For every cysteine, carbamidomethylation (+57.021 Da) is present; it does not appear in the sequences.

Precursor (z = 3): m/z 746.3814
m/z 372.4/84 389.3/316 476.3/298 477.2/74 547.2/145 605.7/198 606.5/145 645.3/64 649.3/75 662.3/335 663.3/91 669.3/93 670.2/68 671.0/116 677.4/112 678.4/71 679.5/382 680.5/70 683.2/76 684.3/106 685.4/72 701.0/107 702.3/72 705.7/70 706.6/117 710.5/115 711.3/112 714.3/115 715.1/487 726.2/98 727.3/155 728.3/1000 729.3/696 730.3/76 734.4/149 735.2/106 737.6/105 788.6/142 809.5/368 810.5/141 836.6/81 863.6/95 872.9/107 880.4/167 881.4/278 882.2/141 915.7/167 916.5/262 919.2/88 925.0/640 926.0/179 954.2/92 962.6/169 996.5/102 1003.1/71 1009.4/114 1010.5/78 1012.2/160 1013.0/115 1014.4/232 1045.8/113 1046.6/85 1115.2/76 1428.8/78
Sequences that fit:
1. LTVSADLNTVTLEAFDASNQK	99%
Modifications: none | Calculated monoisotopic mass: 2236.1223 Da | Cleavages seen: 11 of 20 | Protein match: Outer surface protein B (ospB, P17739) | Location: 113-133 | Taxon: Borreliella burgdorferi | Measured neutral mass: 2236.122 Da | Stretches of unproven order: L1-T2, A5-V10, T11-L12, N19-K21
What each peak is:
m/z 372.4/84 [?] 389.3/316 [y3] 476.3/298 [y4] 477.2/74 [y4 13C] 547.2/145 [y5] 605.7/198 [?] 606.5/145 [?] 645.3/64 [y6-NH3] 649.3/75 [?] 662.3/335 [y6] 663.3/91 [y6 13C] 669.3/93 [?] 670.2/68 [?] 671.0/116 [?] 677.4/112 [?] 678.4/71 [?] 679.5/382 [b13 2+] 680.5/70 [?] 683.2/76 [?] 684.3/106 [?] 685.4/72 [?] 701.0/107 [?] 702.3/72 [?] 705.7/70 [?] 706.6/117 [?] 710.5/115 [?] 711.3/112 [?] 714.3/115 [?] 715.1/487 [b14 2+] 726.2/98 [?] 727.3/155 [?] 728.3/1000 [?] 729.3/696 [?] 730.3/76 [?] 734.4/149 [?] 735.2/106 [?] 737.6/105 [?] 788.6/142 [b15 2+] 809.5/368 [y7] 810.5/141 [y7 13C] 836.6/81 [?] 863.6/95 [?] 872.9/107 [?] 880.4/167 [y8] 881.4/278 [b17 2+] 882.2/141 [?] 915.7/167 [?] 916.5/262 [?] 919.2/88 [y17 2+] 925.0/640 [b18 2+] 926.0/179 [?] 954.2/92 [?] 962.6/169 [y18 2+] 996.5/102 [b10-H2O] 1003.1/71 [y19-H2O 2+] 1009.4/114 [y9] 1010.5/78 [y9 13C] 1012.2/160 [y19 2+] 1013.0/115 [?] 1014.4/232 [b10] 1045.8/113 [?] 1046.6/85 [?] 1115.2/76 [?] 1428.8/78 [b14]

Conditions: Sample species: Borreliella burgdorferi. Experimental condition: run type: fraction series; strain: B31-5A4; material: cell lysate; medium: BSK-II medium; extract: glycerol gradient 10-40% fraction; fraction: fraction 3. The protein sample was treated with trypsin for digestion. Tandem mass spectra were obtained on LTQ Orbitrap Velos by means of CID fragmentation. Fragment m/z values are accurate only to about 0.5.